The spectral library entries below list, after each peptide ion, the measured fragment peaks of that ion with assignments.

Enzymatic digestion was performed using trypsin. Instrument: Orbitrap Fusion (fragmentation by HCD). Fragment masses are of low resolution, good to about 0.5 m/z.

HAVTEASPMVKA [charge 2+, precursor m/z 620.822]
128.99 1.00
144.93 0.06
156.06 0.04
166.23 0.04
181.11 0.22 (a(2)+)
184.85 0.07
209.10 0.89 (b(2)+)
218.08 0.36 (y(2)+)
226.00 0.17
228.19 0.11
244.06 0.23
289.96 0.16 (b(3)-H2O+)
308.25 0.21 (b(3)+)
339.54 0.12
372.10 0.17
379.12 0.10
388.27 0.10
397.09 0.10
409.07 0.11 (b(4)+)
454.22 0.10
456.29 0.10
457.89 0.09
462.93 0.12 (b(9)++)
465.11 0.13
538.12 0.14 (b(5)+)
542.12 0.11
542.94 0.15
545.42 0.16 (y(5)+)
564.42 0.12
585.50 0.17
661.83 0.11
678.09 0.21
696.35 0.31 (b(7)+)
697.45 0.11 (b(7)+ isotope)
700.11 0.11
710.02 0.15
724.64 0.07
758.75 0.10
778.39 0.09
793.73 0.10
812.55 0.06
815.28 0.05 (y(8)-NH3+)
820.32 0.04
824.27 0.07
832.20 0.20 (y(8)+)
861.06 0.07
924.31 0.26 (b(9)+)
925.44 0.20
933.26 0.32 (y(9)+)
937.77 0.05
970.41 0.10
998.48 0.13
1005.51 0.08 (b(10)-H2O+)
1014.45 0.08 (y(10)-H2O+)
1023.52 0.48 (b(10)+)
1024.49 0.16 (b(10)+ isotope)
1032.49 0.58 (y(10)+)
1033.47 0.35 (y(10)+ isotope)
1103.59 0.20 (y(11)+)
1104.45 0.03 (y(11)+ isotope)
1113.58 0.03
1161.33 0.03
1187.27 0.09
1221.47 0.07
Est. probability: 99%